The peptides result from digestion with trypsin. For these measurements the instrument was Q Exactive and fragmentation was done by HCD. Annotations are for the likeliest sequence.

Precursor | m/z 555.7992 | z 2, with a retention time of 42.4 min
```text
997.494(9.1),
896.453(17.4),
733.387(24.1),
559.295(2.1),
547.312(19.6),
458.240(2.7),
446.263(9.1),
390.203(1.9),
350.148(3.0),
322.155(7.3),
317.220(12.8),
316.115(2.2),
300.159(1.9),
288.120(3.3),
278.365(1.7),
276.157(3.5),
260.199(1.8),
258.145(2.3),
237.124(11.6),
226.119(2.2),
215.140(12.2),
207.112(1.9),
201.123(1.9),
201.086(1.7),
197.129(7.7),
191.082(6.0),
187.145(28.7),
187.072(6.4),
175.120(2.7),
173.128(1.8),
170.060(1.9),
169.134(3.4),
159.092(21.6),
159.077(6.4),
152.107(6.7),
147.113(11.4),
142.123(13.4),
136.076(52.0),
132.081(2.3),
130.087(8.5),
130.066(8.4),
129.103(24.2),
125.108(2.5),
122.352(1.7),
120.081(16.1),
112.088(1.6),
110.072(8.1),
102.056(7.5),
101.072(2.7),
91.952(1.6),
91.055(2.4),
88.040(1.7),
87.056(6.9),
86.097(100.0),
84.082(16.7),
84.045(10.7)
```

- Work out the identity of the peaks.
  y1	147.113
y2	260.199
y3	317.220
y4	446.263
y5	547.312
y6	733.387
y7	896.453
y8	997.494
b2	215.140
y1-H2O	129.103
y1-NH3	130.087
b2-H2O	197.129
a2	187.145
int(EG-CO)	159.077
int(EG)	187.072
int(TEG)	288.120
int(EGL)	300.159
int(YW-CO)	322.155
int(YW)	350.148
imm E-H2O	84.045
imm K-NH3	84.082
imm L/I	86.097
imm E	102.056
imm Y	136.076
imm W	159.092

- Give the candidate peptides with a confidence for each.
  LTYWTEGLK (secure, 99%)

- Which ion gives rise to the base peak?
  You are looking at imm L/I at m/z 86.097, which corresponds to the immonium ion of leucine or isoleucine.

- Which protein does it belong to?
  PH domain-containing protein DDB_G0275795 (DDB_G0275795, Q1ZXL0), residues 204 to 212.